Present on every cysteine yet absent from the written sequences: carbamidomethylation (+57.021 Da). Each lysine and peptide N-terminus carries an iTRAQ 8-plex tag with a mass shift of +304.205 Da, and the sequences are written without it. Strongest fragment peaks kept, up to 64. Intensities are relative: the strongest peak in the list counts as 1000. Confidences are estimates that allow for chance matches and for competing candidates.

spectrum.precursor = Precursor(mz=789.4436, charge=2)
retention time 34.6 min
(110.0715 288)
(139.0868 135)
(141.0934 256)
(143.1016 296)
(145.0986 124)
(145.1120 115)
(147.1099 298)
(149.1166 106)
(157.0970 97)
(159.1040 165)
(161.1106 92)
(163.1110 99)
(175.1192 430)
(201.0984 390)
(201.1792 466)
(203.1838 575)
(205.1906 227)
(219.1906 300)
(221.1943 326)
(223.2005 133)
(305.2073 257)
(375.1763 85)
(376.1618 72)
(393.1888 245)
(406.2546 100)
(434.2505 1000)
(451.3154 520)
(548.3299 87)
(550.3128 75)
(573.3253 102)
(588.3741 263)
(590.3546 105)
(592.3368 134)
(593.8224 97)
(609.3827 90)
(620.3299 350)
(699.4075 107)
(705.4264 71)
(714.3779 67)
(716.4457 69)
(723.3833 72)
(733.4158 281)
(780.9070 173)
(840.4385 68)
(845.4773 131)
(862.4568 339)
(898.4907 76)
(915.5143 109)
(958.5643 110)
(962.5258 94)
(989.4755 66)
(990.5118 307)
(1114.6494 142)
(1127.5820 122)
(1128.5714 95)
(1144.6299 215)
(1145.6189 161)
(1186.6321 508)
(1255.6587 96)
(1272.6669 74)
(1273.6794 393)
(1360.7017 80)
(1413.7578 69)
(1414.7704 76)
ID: EWLEQHK (confidence 0.99)
Modified residues: only the fixed ones
Elemental formula: C58[13C]14H112N18[15N]2O19
Calculated mass: 1576.8823 Da
Matched intensity: 36%
Backbone bonds with an ion: 6 of 6
Precursor neutral mass: 1576.873 Da
Order taken from the database: none
Fragment annotation:
y1	451.32
y2	588.37
y3	716.45
y4	845.48
y5	958.56
y6	1144.63
b1	434.25
b2	620.33
b3	733.42
b4	862.46
b5	990.51
b6	1127.58
y3-17	699.41
a1	406.25
a2	592.34
a3	705.43
a5	962.53
imm(H)	110.07

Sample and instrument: Sample species: Sus scrofa domesticus. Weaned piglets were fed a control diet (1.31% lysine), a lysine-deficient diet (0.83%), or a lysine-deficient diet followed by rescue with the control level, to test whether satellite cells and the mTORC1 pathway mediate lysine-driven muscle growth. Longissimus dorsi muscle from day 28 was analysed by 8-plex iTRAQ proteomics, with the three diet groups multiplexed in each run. Conditions of this sample: run type: fraction series; strain: Duroc x Landrace x Large White crossbred; material: longissimus dorsi skeletal muscle; multiplexed diets: control (1.31% lysine), lysine deficiency (0.83% lysine), lysine rescue, pooled reference; fraction: 10. The peptides result from digestion with trypsin. How were the spectra acquired? On Orbitrap Fusion, using HCD.